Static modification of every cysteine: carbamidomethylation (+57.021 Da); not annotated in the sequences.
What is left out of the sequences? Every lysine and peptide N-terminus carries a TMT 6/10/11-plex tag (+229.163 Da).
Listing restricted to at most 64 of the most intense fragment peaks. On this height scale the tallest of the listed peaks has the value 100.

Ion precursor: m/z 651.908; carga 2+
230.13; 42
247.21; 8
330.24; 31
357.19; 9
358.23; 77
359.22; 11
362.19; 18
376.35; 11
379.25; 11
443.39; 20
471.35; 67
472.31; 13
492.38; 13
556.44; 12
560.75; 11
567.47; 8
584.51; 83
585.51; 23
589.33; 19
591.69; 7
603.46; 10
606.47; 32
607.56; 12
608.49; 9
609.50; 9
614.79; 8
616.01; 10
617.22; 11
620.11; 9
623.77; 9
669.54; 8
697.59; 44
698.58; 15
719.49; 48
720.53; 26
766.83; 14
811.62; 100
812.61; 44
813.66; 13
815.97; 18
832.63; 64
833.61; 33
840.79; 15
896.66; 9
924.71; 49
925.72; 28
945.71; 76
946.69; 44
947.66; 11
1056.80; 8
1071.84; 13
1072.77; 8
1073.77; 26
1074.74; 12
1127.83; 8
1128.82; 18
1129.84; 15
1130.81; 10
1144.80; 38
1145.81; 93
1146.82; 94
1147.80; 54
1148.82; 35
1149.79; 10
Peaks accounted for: 330.24 [a1], 358.23 [b1], 359.22 [b1 M+1], 379.25 [y3], 443.39 [a2], 471.35 [b2], 472.31 [b2 M+1], 492.38 [y4], 556.44 [a3], 567.47 [b3-NH3], 584.51 [b3], 585.51 [b3 M+1], 606.47 [y5], 607.56 [y5 M+1], 669.54 [a4], 697.59 [b4], 698.58 [b4 M+1], 719.49 [y6], 720.53 [y6 M+1], 811.62 [b5], 812.61 [b5 M+1], 832.63 [y7], 833.61 [y7 M+1], 896.66 [a6], 924.71 [b6], 925.72 [b6 M+1], 945.71 [y8], 946.69 [y8 M+1], 1071.84 [b7], 1072.77 [b7 M+1], 1128.82 [b8], 1129.84 [b8 M+1]
Best match: QLLLNIFGR
Certainty: very strong, 99%
PTMs: only the fixed ones
Intensity explained: 62%
Bond coverage: 8 of 8
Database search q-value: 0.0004
Source protein: Uncharacterized protein (PCAL00307_LOCUS2685, A0A7S4E374)
Neutral mass: 1301.801 Da

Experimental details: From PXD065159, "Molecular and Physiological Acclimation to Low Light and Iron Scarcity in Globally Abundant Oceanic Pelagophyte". Sample species: Pelagomonas calceolata. Conditions of this sample: strain: CCMP1756; material: cells; medium: Aquil synthetic seawater; mixed conditions: iron replete, deplete and resupply at high and low light, day and night, plus pooled reference; fraction: 9. The peptides come from proteins digested with trypsin. Instrument and fragmentation method: LTQ Orbitrap Velos, CID. Fragments were measured at unit resolution, so match them within 0.5 m/z.